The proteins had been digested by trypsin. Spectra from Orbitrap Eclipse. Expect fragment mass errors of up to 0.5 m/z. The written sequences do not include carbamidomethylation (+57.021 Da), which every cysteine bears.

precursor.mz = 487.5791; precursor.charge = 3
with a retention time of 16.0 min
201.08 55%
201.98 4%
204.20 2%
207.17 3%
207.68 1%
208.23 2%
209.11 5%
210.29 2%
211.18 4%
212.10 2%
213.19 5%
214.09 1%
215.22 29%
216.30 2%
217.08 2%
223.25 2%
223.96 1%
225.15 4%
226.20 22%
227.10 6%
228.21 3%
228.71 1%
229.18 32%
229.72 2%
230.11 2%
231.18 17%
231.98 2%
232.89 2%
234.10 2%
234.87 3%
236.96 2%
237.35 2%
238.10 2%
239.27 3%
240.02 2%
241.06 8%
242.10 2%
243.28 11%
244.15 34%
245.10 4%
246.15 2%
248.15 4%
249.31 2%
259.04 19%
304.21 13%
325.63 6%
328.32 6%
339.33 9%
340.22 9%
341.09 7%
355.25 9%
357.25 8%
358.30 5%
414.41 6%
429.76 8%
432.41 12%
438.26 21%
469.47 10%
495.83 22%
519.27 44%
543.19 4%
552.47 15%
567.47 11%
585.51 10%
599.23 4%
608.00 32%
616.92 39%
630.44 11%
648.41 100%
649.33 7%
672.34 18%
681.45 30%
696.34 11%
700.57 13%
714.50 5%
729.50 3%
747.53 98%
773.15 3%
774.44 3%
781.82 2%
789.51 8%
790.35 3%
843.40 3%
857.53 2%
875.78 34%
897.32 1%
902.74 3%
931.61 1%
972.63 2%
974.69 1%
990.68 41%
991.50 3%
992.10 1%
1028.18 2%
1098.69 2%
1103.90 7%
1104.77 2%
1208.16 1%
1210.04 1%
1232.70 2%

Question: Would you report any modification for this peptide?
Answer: None.

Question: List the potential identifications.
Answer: VEELDKVESQER (0.99)

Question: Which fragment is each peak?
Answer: a(2)+ = 201.08, b(2)-H2O+ = 211.18, b(2)+ = 229.18, y(2)+ = 304.21, b(3)-H2O+ = 340.22, y(3)-H2O+ = 414.41, y(3)+ = 432.41, y(7)++ = 438.26, y(8)++ = 495.83, y(4)+ = 519.27, y(9)++ = 552.47, y(10)-H2O++ = 608.00, y(10)++ = 616.92, y(5)-H2O+ = 630.44, y(5)+ = 648.41, y(5)+ M+1 = 649.33, y(11)++ = 681.45, b(6)+ = 714.50, y(6)+ = 747.53, y(7)+ = 875.78, y(8)+ = 990.68, y(8)+ M+1 = 991.50, y(10)+ = 1232.70

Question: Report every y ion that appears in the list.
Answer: y2, y3, y4, y5, y6, y7, y8, y9, y10 and y11.

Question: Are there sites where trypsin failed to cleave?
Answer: 1 found, after K6.

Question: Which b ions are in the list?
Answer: b2 and b6.